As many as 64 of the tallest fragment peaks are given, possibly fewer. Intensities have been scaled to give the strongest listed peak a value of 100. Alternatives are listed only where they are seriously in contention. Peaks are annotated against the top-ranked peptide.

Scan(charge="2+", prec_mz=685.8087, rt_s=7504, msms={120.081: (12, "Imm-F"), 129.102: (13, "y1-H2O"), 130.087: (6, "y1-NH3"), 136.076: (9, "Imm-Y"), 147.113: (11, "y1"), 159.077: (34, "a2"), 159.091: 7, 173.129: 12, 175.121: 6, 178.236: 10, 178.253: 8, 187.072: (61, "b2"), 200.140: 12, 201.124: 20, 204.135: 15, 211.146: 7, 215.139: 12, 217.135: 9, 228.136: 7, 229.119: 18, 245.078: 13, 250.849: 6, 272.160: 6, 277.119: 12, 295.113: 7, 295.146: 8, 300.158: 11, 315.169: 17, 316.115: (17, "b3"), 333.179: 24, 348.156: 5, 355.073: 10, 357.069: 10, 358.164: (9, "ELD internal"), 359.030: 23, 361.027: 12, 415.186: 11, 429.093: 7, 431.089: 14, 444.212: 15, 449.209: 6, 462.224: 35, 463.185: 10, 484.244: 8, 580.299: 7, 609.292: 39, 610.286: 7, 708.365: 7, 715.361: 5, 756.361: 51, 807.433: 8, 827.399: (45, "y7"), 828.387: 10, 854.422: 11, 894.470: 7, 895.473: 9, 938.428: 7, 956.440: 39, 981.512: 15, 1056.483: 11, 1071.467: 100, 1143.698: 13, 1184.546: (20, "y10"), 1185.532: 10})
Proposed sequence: GEELDFDPSAYK
Estimated confidence: highly likely
Modifications: none
Theoretical neutral mass: 1369.6038 Da
Mass error: -0.7 ppm
Intensity explained: 24%
Cleavages seen: 4 of 11
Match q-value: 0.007
Residues whose order the peaks leave open: G1-E2, L4-D5, F6-Y11

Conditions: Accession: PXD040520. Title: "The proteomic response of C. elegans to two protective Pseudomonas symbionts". Species sampled: Caenorhabditis elegans. Recorded for this sample: material: whole body; genotype: wild type; treatment: Pseudomonas lurida MYb11; time: 12 h post L4 (young adult); medium: peptone-free medium plates. Proteins were digested with trypsin. Measured on Orbitrap Fusion Lumos (HCD).